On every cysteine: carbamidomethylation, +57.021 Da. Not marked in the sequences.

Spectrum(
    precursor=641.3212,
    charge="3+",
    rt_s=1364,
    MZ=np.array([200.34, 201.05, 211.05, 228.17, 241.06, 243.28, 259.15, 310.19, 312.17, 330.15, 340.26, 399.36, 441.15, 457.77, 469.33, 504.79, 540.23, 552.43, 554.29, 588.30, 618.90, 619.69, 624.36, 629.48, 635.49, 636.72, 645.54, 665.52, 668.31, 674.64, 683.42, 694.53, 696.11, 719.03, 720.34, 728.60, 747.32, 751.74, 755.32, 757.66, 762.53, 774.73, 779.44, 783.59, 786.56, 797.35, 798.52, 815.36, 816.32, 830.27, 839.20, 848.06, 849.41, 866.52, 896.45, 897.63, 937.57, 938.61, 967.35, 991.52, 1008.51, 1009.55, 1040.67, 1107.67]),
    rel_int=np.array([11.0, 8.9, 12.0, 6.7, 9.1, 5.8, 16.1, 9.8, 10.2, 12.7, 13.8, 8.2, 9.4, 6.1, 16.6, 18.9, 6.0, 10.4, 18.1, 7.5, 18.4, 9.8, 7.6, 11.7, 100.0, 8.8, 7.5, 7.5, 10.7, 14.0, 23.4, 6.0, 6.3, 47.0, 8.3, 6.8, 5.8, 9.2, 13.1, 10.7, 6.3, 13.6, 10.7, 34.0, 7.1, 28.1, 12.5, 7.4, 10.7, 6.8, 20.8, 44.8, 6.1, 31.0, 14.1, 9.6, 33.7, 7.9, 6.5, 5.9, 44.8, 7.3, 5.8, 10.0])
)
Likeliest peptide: QVEEAEEVAASNLNKYK
ID confidence: 99%
Could also be: -
Modified residues: none
Calculated mass: 1920.9429 Da
Mass error: -0.6 ppm
Share of listed intensity explained: 69%
Bond coverage: 13 of 16
Protein match: Myosin-3 (myo-3, P12844)
Protein's organism: Caenorhabditis elegans
Order not fixed by the main ion series: Q1-V2, N14-K15, Y16-K17
Fragment ions: precursor-18^3+ (635.49), y13^2+ (719.03), y9 (1008.51), y15^2+ (848.06), y14^2+ (783.59), y8 (937.57), y7 (866.52), b7-18 (797.35), y12^2+ (683.42), y9^2+ (504.79), y11^2+ (618.90), y10^2+ (554.29), y8^2+ or b4-17 (469.33), b8-18 (896.45), b3-17 (340.26), b7-18 isotope (798.52), b2-17 (211.05), b12^2+ (629.48), b6-18 (668.31), y6 (779.44), y4 (552.43), y10 (1107.67), y2 (310.19), y8 isotope (938.61), y5 (665.52), b7 (815.36), y9 isotope (1009.55), b2 (228.17), y6-17 (762.53), b8^2+ (457.77), y7-17 (849.41), b5-17 (540.23), y9-17 (991.52)

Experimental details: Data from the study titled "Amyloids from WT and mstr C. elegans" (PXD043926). The sample originates from Caenorhabditis elegans. Sample conditions: strain: N2; genotype: wild type; material: whole worms; time: young adult; extract: amyloid enrichment (water-recovered, NaCl-precipitated insoluble fraction). The proteins had been digested by trypsin. Data were collected with HCD fragmentation on Orbitrap Fusion Lumos. Fragment m/z values are accurate only to about 0.5.